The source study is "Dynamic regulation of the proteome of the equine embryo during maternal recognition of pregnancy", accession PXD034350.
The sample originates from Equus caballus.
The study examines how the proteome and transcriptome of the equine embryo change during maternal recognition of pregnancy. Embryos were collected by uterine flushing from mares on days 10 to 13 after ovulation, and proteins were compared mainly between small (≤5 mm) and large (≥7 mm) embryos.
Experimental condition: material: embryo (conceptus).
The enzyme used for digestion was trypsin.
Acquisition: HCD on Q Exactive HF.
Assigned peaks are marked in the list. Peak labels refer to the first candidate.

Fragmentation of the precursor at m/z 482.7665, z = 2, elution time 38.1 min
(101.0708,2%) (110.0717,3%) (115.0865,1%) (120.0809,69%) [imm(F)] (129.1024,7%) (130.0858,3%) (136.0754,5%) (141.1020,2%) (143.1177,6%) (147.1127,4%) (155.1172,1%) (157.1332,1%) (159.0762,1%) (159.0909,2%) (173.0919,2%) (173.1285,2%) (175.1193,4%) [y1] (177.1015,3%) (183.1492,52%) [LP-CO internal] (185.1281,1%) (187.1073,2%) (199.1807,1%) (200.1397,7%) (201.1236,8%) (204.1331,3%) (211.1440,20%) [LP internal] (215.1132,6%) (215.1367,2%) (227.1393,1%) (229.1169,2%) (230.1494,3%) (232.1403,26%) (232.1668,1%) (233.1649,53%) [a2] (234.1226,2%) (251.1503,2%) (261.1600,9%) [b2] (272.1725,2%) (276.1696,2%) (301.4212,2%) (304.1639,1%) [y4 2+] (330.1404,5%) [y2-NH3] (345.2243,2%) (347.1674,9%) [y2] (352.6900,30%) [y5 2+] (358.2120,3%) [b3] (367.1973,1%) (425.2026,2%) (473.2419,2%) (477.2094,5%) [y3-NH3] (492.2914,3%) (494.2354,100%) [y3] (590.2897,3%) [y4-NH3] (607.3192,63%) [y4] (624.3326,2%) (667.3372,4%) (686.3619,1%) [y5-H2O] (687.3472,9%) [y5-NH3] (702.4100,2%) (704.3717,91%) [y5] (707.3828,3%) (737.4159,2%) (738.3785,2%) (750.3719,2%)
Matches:
#1 FLPLFD(cam)R (speculative, 25%)